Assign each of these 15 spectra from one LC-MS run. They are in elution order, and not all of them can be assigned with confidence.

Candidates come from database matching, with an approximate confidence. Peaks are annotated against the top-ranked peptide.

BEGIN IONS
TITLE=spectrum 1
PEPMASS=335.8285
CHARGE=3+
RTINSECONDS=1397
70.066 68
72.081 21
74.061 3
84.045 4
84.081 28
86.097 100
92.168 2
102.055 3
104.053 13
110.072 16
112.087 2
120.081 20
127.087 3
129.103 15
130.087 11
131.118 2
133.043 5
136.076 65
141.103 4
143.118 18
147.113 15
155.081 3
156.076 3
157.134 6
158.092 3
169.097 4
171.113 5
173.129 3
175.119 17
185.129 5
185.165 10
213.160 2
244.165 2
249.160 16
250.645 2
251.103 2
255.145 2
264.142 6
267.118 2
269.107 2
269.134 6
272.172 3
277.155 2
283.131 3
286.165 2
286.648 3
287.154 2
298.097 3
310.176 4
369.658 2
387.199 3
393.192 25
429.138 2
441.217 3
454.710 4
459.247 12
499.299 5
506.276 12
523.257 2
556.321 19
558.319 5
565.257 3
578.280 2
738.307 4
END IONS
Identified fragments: 147.113 = y1 | 74.061 = y1^2 | 310.176 = y2 | 441.217 = y3 | 578.280 = y4 | 738.307 = y5 | 369.658 = y5^2 | 454.710 = y7^2 | 155.081 = b2 | 565.257 = b5 | 283.131 = b5^2 | 129.103 = y1-18 | 130.087 = y1-17 | 127.087 = a2 | 143.118 = internal GL-28 | 171.113 = internal GL | 269.107 = internal HM | 298.097 = internal C[Carbamidomethyl]H | 429.138 = internal C[Carbamidomethyl]HM | 70.066 = imm(P) | 84.081 = imm(K-17) | 86.097 = imm(L/I) | 104.053 = imm(M) | 110.072 = imm(H) | 133.043 = imm(C(cam)) | 136.076 = imm(Y)
Candidate sequences: {"PGLC[Carbamidomethyl]HMYK": "probable"}
Chemical formula: C44H68N12O11S2
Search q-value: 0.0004
From protein: Isoform 4 of Myelin basic protein (Mbp, P04370-4)
Position in protein: 76-83

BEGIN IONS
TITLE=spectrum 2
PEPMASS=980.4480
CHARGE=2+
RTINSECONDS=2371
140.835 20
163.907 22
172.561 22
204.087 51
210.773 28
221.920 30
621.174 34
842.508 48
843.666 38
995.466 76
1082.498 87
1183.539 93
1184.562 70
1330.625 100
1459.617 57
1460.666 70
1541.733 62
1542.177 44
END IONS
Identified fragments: 995.466 = y10 | 1082.498 = y11 | 1183.539 = y12 | 1330.625 = y13
Candidate sequences: {"SENGLEFTSSGSANTETTK": "outside chance", "FM[Oxidation]KPGGENSRDYPDMAK at M+1": "outside chance", "FMKPGGENSRDYPDM[Oxidation]AK at M+1": "outside chance"}

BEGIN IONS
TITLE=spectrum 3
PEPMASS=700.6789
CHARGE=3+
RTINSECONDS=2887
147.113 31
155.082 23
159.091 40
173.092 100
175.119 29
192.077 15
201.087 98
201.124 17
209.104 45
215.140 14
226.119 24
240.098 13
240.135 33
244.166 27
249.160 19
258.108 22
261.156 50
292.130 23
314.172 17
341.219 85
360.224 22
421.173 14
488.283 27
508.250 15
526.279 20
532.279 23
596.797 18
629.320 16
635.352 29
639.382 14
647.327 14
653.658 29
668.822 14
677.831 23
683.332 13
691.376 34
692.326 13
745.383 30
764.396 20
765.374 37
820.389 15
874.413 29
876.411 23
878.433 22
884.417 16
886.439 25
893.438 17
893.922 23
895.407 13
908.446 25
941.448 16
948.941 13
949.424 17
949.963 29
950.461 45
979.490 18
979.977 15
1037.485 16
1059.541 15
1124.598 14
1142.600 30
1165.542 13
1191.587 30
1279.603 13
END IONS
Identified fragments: 147.113 = y1 | 261.156 = y2 | 360.224 = y3 | 488.283 = y4 | 635.352 = y5 | 764.396 = y6 | 893.438 = y7 | 765.374 = y12^2 | 893.922 = y14^2 | 201.087 = b2 | 314.172 = b3 | 950.461 = b8 | 876.411 = y7-17 | 820.389 = y13-18^2 | 941.448 = y15-18^2 | 173.092 = a2 | 508.250 = internal LEQH
Candidate sequences: {"AELEQHLEQEQ[Deamidated]EFQVNK": "favoured", "AELEQHLEQEQEFQVNK at M+1": "outside chance"}
A deamidated peptide is hard to tell from a heavier isotope of the unmodified one.
From protein: Coiled-coil domain-containing protein 6 (Ccdc6, D3YZP9)
Position in protein: 150-166

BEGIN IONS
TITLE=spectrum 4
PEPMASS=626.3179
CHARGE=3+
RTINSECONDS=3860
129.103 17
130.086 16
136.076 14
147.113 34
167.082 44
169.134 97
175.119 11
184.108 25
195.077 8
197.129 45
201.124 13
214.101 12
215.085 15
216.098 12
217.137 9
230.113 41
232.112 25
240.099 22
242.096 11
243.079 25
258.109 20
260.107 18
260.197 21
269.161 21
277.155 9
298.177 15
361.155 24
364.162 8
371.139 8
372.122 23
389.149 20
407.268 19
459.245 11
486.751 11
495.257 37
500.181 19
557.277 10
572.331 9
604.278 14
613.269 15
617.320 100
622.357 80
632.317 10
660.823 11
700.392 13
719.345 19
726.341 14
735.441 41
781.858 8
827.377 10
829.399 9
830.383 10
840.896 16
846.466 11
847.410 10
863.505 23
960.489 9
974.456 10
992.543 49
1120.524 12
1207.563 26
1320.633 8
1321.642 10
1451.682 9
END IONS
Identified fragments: 147.113 = y1 | 260.197 = y2 | 1207.563 = b11 | 604.278 = b11^2 | 129.103 = y1-18 | 130.086 = y1-17
Candidate sequences: {"TGSGAVRFC[Carbamidomethyl]DRC[Carbamidomethyl]HLIK": "outside chance"}

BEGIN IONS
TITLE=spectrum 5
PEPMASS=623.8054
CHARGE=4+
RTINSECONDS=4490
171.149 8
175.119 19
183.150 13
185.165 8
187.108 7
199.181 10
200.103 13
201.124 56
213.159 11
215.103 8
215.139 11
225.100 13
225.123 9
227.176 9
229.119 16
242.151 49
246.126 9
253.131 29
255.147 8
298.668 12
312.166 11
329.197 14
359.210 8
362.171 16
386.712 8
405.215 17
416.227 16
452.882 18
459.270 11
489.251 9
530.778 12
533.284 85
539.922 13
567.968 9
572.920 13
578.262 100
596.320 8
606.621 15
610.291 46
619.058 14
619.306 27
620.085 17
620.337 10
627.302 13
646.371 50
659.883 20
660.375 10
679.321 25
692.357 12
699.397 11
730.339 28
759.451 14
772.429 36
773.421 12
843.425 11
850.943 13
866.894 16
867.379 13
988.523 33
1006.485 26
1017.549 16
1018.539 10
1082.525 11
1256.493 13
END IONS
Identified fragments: 175.119 = y1 | 329.197 = y3 | 533.284 = y5 | 646.371 = y6 | 759.451 = y7 | 988.523 = y9 | 225.100 = b2 | 610.291 = b11^2 | 452.882 = b12^3 | 539.922 = b14^3 | 866.894 = b15^2 | 578.262 = b15^3 | 255.147 = y2-17 | 312.166 = y3-17 | 619.058 = parent-18^4 | 619.306 = parent-17^4
Candidate sequences: {"HSEDTADRPPLHFNDLLGFGPR at M+1": "outside chance", "HSEDTADRPPLHFN[Deamidated]DLLGFGPR": "outside chance"}

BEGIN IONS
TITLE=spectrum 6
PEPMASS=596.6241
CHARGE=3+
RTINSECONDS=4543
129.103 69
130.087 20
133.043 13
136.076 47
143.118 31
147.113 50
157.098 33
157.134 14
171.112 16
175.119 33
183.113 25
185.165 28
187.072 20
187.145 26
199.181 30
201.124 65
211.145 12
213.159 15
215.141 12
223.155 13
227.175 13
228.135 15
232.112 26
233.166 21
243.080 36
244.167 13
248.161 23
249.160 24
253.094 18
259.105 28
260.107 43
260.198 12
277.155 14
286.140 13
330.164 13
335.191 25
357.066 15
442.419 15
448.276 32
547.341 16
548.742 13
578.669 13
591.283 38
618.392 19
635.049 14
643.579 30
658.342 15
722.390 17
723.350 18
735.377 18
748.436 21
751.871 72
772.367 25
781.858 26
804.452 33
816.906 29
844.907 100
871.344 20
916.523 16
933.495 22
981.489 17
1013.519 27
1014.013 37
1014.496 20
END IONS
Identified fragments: 147.113 = y1 | 248.161 = y2 | 335.191 = y3 | 448.276 = y4 | 547.341 = y5 | 804.452 = y8 | 751.871 = y14^2 | 844.907 = y16^2 | 157.098 = b2 | 286.140 = b3 | 871.344 = b8 | 130.087 = y1-17 | 129.103 = a2
Candidate sequences: {"VGEGFEETLGEAVISTK with a sodium ion in place of a proton (+21.982 Da) (unlocalised)": "uncertain", "VGEGFEETLGEAVLSTK + a sodium ion in place of a proton (+21.982 Da) (site open)": "outside chance"}
The I/L forms fit the peaks equally well.

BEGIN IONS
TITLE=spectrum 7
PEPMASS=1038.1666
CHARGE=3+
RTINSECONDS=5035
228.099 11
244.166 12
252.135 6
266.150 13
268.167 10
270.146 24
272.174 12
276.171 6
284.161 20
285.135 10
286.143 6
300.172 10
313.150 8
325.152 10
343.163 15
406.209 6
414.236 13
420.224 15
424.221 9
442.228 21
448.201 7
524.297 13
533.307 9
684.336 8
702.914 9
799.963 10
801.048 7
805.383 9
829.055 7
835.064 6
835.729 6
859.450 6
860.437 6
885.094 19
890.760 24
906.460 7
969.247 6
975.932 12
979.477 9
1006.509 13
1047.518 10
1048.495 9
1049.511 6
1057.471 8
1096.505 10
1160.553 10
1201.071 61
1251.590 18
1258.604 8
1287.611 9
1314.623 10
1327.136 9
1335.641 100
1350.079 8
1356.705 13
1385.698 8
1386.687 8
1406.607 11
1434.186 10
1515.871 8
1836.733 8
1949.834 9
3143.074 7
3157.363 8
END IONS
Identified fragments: 420.224 = y3 | 533.307 = y4 | 906.460 = y8 | 1258.604 = y11 | 1836.733 = y15 | 1949.834 = y16 | 1201.071 = y20^2 | 1251.590 = y21^2 | 1335.641 = y23^2 | 343.163 = b4 | 442.228 = b5 | 1160.553 = b21^2 | 1327.136 = y23-17^2 | 228.099 = b3-18 | 325.152 = b4-18 | 424.221 = b5-18 | 414.236 = a5 | 252.135 = internal PAT-18 | 266.150 = internal SPV-18 | 268.167 = internal VPA | 270.146 = internal PAT | 284.161 = internal SPV
Candidate sequences: {"ASSPVPATPILQLEEC[Carbamidomethyl]C[Carbamidomethyl]THNNSATLSWK at M+1": "probable"}
Chemical formula: C133H211N37O45S2
From protein: E3 ubiquitin-protein ligase TRIM9 (Trim9, Q8C7M3)
Position in protein: 436-463

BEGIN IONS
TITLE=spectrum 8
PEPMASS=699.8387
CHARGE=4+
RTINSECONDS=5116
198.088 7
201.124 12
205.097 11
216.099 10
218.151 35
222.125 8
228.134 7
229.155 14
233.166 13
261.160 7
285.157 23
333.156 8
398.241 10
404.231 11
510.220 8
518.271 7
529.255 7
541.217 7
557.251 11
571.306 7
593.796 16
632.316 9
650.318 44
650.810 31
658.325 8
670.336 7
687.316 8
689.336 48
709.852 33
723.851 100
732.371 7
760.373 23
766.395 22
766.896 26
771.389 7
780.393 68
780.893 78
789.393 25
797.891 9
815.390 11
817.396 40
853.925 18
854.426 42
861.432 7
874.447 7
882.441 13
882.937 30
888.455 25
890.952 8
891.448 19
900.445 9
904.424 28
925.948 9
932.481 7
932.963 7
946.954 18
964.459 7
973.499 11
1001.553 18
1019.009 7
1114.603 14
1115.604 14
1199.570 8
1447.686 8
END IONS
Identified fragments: 218.151 = y2 | 404.231 = y3 | 518.271 = y4 | 632.316 = y5 | 689.336 = y6 | 760.373 = y7 | 904.424 = y9 | 216.099 = b3 | 557.251 = b6 | 670.336 = b7 | 817.396 = b8 | 973.499 = b9 | 650.318 = b12^2 | 723.851 = b13^2 | 780.393 = b14^2 | 853.925 = b15^2 | 882.441 = b16^2 | 946.954 = b17^2 | 201.124 = y2-17 | 198.088 = b3-18 | 771.389 = b14-18^2 | 529.255 = a6 | 205.097 = internal FG | 233.166 = internal LF-28 | 261.160 = internal LF | 333.156 = internal GAFG | 780.893 = b14^2 iso1
Candidate sequences: {"SGAFGHLFRPDNFIFGQ[Deamidated]SGAGNNWAK": "favoured", "SGAFGHLFRPDN[Deamidated]FIFGQSGAGNNWAK": "outside chance", "SGAFGHLFRPDNFIFGQSGAGNNWAK at M+1": "outside chance"}
From protein: Tubulin beta-3 chain (Tubb3, Q9ERD7)
Position in protein: 78-103

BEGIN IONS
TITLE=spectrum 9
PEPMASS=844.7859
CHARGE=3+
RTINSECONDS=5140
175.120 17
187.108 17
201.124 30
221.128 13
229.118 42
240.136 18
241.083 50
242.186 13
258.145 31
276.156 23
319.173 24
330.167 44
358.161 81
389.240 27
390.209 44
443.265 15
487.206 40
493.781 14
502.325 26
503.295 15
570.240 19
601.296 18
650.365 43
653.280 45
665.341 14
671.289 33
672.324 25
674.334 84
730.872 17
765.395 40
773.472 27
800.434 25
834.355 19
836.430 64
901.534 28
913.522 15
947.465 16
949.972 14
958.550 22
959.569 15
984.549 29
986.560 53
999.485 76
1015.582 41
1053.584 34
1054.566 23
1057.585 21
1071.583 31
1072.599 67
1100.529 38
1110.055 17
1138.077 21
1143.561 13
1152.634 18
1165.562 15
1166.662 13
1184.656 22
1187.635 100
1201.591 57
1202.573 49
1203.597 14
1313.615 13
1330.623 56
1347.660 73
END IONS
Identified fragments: -
Candidate sequences: unassigned

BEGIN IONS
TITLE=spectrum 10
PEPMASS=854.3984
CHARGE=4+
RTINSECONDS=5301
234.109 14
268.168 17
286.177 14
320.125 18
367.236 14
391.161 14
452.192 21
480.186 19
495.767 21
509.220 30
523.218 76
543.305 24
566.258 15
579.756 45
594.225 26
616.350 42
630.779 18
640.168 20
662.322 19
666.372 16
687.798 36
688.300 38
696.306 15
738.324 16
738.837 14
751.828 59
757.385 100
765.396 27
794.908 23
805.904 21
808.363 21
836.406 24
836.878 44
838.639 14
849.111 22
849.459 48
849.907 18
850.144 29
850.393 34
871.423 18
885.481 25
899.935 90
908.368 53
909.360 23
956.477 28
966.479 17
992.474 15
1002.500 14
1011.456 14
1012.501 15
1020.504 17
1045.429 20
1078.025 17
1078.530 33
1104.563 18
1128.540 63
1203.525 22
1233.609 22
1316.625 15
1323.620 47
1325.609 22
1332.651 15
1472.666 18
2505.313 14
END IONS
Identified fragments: 757.385 = y6 | 885.481 = y7 | 805.904 = y13^2 | 871.423 = y14^2 | 899.935 = y15^2 | 956.477 = y16^2 | 1020.504 = y17^2 | 1078.025 = y18^2 | 1128.540 = y19^2 | 909.360 = b8 | 630.779 = b11^2 | 480.186 = b5-18 | 594.225 = b6-18 | 849.907 = parent-18^4 | 850.144 = parent-17^4 | 850.393 = parent-17^4 iso1 | 1078.530 = y18^2 iso1
Candidate sequences: {"EGSSHNWQ[Ammonia-loss]HITDQIGMFC[Carbamidomethyl]FTGLKPEQVER": "outside chance", "EGSSHN[Ammonia-loss]WQHITDQIGMFC[Carbamidomethyl]FTGLKPEQVER": "outside chance"}
The fragments leave the site open.

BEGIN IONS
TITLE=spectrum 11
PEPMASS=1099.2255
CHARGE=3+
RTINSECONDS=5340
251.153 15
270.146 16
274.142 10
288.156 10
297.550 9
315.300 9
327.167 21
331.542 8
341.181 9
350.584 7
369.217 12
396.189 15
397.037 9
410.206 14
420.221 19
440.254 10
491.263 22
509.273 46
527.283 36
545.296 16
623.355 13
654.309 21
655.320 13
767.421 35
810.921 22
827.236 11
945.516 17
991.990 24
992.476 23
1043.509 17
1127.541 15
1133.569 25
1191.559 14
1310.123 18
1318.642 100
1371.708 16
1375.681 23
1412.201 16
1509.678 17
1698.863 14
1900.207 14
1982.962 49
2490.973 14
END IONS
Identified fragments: 420.221 = y4 | 767.421 = y7 | 1982.962 = y19 | 991.990 = y19^2 | 1133.569 = y22^2 | 1318.642 = y26^2 | 288.156 = b3 | 545.296 = b6 | 1310.123 = y26-17^2 | 270.146 = b3-18 | 369.217 = b4-18 | 527.283 = b6-18 | 251.153 = internal LH | 274.142 = internal SVS
Candidate sequences: {"SISVSALPASDSPVPGLSEGLSDSC[Carbamidomethyl]IPLHTSGR at M+2": "probable"}
Chemical formula: C139H229N39O51S
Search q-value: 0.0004
From protein: Kinase suppressor of Ras 1 (Ksr1, Q61097)
Position in protein: 213-245

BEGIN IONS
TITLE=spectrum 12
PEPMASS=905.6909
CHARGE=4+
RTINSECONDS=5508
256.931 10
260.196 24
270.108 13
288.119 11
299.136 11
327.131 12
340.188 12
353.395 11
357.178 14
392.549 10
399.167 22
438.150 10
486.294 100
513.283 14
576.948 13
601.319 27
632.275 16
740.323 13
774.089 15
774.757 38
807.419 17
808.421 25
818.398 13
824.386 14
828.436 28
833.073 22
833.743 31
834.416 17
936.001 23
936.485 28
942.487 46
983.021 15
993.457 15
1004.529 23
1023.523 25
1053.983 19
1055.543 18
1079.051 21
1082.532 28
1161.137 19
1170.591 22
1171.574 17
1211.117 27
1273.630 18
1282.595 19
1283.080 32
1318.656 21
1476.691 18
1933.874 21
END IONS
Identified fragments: 260.196 = y2 | 486.294 = y4 | 601.319 = y5 | 828.436 = y7 | 942.487 = y8 | 1170.591 = y10 | 993.457 = y26^3 | 357.178 = b4 | 1282.595 = b12 | 1476.691 = b14 | 1933.874 = b18 | 1283.080 = b24^2 | 740.323 = b8-17 | 327.131 = internal DPN | 340.188 = internal PEL | 399.167 = internal WDP
Candidate sequences: {"ADIGTPSN[Deamidated]FQHIGHVGWDPNTGFDLNNLDPELK": "uncertain", "ADIGTPSNFQ[Deamidated]HIGHVGWDPNTGFDLNNLDPELK": "outside chance", "ADIGTPSNFQHIGHVGWDPNTGFDLNNLDPELK at M+1": "outside chance"}

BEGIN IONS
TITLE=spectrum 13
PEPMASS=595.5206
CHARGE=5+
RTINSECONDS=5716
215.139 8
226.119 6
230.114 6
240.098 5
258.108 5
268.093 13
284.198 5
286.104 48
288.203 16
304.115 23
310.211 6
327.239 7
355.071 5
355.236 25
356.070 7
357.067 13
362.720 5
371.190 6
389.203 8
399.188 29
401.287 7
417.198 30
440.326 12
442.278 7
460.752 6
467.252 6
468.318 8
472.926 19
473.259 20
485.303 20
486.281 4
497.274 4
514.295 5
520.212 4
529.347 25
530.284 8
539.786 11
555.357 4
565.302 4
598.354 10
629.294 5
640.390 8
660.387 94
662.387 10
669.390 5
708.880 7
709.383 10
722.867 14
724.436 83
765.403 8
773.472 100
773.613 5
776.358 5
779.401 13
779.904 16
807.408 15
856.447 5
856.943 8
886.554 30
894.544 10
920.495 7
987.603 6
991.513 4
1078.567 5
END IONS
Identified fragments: 807.408 = y7 | 920.495 = y8 | 460.752 = y8^2 | 991.513 = y9 | 1078.567 = y10 | 539.786 = y10^2 | 708.880 = y14^2 | 472.926 = y14^3 | 598.354 = b6 | 669.390 = b7 | 722.867 = b15^2 | 779.401 = b16^2 | 856.447 = b18^2 | 473.259 = y14^3 iso1 | 709.383 = y14^2 iso1 | 779.904 = b16^2 iso1 | 856.943 = b18^2 iso1
Candidate sequences: {"KVADALANAAGHLD[Dehydrated]DLPGALSALSDLHAHK": "outside chance", "KVADALANAAGHLDD[Dehydrated]LPGALSALSDLHAHK": "outside chance"}
The fragments leave the site open.

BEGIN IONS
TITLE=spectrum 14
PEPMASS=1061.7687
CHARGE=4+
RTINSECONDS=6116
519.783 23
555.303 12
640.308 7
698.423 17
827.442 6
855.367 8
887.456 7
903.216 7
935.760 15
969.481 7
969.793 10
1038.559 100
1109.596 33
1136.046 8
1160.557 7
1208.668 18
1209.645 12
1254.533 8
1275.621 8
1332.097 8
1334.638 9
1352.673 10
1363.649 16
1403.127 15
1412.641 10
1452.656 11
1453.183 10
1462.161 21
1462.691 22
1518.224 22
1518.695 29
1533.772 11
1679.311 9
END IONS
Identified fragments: 698.423 = y6 | 1038.559 = y9 | 519.783 = y9^2 | 1109.596 = y10 | 555.303 = y10^2 | 1208.668 = y11 | 1334.638 = y35^3 | 1412.641 = b24^2 | 1462.161 = b25^2 | 1518.695 = b26^2
Candidate sequences: {"LEDEGGYFC[Carbamidomethyl]QLYTEDTHHQ[Deamidated]IATLTVLVAPENPVVEVR": "outside chance", "LEDEGGYFC[Carbamidomethyl]Q[Deamidated]LYTEDTHHQIATLTVLVAPENPVVEVR": "outside chance", "LEDEGGYFC[Carbamidomethyl]QLYTEDTHHQIATLTVLVAPENPVVEVR at M+1": "outside chance"}

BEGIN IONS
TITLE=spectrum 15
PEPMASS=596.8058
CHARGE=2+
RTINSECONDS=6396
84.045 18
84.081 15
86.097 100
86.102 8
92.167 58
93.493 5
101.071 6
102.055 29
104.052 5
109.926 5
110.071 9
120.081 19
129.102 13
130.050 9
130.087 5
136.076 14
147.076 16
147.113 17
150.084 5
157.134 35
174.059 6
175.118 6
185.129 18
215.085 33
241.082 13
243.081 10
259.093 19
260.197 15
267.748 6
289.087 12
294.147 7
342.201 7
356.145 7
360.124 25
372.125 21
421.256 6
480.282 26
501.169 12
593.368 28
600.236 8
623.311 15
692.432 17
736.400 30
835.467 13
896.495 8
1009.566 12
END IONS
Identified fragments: 147.113 = y1 | 260.197 = y2 | 480.282 = y4 | 593.368 = y5 | 692.432 = y6 | 243.081 = b2 | 372.125 = b3 | 501.169 = b4 | 600.236 = b5 | 129.102 = y1-18 | 130.087 = y1-17 | 215.085 = a2 | 342.201 = internal EVL | 84.045 = imm(E-18) | 84.081 = imm(K-17) | 86.097 = imm(L/I) | 102.055 = imm(E) | 136.076 = imm(Y)
Candidate sequences: {"C[Pyro-carbamidomethyl]VEEVLGYLK": "favoured"}

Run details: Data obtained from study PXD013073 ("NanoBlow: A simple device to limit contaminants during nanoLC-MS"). organism=Mus musculus. The sample: material: brain tryptic digest; dose: 100 ng peptide injected. The protease here was trypsin. Mass spectrometer: Q Exactive. Fragmentation method: HCD.